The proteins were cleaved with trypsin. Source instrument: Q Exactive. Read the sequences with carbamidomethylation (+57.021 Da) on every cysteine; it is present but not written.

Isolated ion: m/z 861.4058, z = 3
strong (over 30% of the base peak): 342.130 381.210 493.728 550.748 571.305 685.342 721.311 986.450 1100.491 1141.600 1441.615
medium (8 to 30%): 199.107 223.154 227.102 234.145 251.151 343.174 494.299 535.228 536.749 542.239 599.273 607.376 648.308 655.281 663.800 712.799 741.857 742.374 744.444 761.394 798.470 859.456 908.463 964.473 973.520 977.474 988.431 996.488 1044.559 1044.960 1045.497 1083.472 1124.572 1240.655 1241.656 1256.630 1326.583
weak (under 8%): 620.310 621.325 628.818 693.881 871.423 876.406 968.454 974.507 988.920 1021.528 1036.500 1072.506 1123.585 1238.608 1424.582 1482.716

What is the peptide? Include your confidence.
HLRYDWDNPEDPANDHLIFSK (99%)

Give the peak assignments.
ion	m/z
y2	234.145
y3	381.210
y4	494.299
y5	607.376
y6	744.444
y7	859.456
y8	973.520
y9	1044.559
y10	1141.600
y10(2+)	571.305
y11	1256.630
y11(2+)	628.818
y13	1482.716
y13(2+)	741.857
b2	251.151
b5	685.342
b5(2+)	343.174
b6	871.423
b7	986.450
b7(2+)	493.728
b8	1100.491
b8(2+)	550.748
b9(2+)	599.273
b10	1326.583
b10(2+)	663.800
b11	1441.615
b11(2+)	721.311
b16(2+)	988.431
b17(2+)	1044.960
y10-H2O	1123.585
y10-NH3	1124.572
y11-H2O	1238.608
y11-NH3(2+)	620.310
b7-H2O	968.454
b8-NH3	1083.472
b8-NH3(2+)	542.239
b10-NH3(2+)	655.281
b11-NH3	1424.582
b11-NH3(2+)	712.799
a2	223.154
PE-CO internal	199.107
PE internal	227.102
PED internal	342.130
PANDH internal	535.228
PANDHL internal	648.308

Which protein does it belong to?
Transketolase (TK) (tktB, Q0RP63), residues 14 to 34.

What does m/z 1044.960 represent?
Peak at m/z 1044.960, assigned b17(2+): the first 17 residues (HLRYDWDNPEDPANDHL), charge 2+.

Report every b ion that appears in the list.
b2, b5, b6, b7, b8, b9, b10, b11, b16 and b17.